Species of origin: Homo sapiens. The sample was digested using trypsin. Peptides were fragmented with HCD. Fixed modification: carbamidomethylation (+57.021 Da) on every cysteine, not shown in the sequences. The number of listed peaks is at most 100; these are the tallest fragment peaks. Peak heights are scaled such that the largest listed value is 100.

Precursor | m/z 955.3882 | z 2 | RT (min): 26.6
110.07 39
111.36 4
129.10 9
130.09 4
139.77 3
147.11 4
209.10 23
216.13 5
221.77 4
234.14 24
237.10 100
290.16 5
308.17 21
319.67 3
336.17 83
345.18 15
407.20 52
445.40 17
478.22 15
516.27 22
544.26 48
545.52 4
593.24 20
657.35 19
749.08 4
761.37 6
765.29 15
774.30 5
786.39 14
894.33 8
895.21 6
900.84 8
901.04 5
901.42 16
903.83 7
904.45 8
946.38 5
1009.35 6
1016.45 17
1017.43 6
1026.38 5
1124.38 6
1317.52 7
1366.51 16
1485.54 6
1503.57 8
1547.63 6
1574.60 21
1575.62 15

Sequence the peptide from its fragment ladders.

The precursor appears at m/z 955.3882 with charge 2+; its neutral mass is 1908.762 Da.

y ions in order from the C-terminus, measured from water plus a proton (19.018):
y1 147.11: +128.09 = K
y2 234.14: +87.03 = S
y4 478.22: +244.08 = maybe D + E, or M(+15.99) + P; order not shown
y5 593.24: +115.02 = D
y7 765.29: +172.05 = maybe D + G; order not shown
y8 894.33: +129.04 = E
y9 1009.35: +115.02 = D
y10 1124.38: +115.03 = D
y12 1366.51: +242.13 = maybe E + L/I, or K + N; order not shown
y13 1503.57: +137.06 = H
y14 1574.60: +71.03 = A
Step from the last y ion to MH+: 335.17 = a stretch of undetermined residues

Beginning at a proton (1.007), read the b ions from the N-terminus:
b(n) 237.10: +236.09 = a stretch of undetermined residues
b(n) 336.17: +99.07 = V
b(n) 407.20: +71.03 = A
b(n) 544.26: +137.06 = H
b(n) 657.35: +113.09 = L/I
b(n) 786.39: +129.04 = E
b(n) 901.42: +115.03 = D
b(n) 1016.45: +115.03 = D

From these steps alone: (236.09 Da)VAHLEDDE(172.05 Da)D(244.08 Da)SK. L stands for leucine or isoleucine, which have the same mass.

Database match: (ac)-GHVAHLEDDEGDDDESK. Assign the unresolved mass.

236.09 = (ac)-GH (calculated 236.091)
172.05 = GD (calculated 172.048)
244.08 = DE (calculated 244.070)
Total: 1908.761 Da calculated, 1908.762 Da from the precursor.

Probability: 99%
Peak identities:
147.11  y1
234.14  y2
478.22  y4
593.24  y5
765.29  y7
894.33  y8
1009.35  y9
1124.38  y10
1366.51  y12
1503.57  y13
1574.60  y14
237.10  b2
336.17  b3
407.20  b4
544.26  b5
657.35  b6
786.39  b7
901.42  b8
1016.45  b9
1317.52  b12
774.30  b14++
129.10  y1-H2O
130.09  y1-NH3
216.13  y2-H2O
345.18  y3-H2O
1485.54  y13-H2O
209.10  a2
308.17  a3
516.27  a5
946.38  precursor-H2O++
110.07  immonium H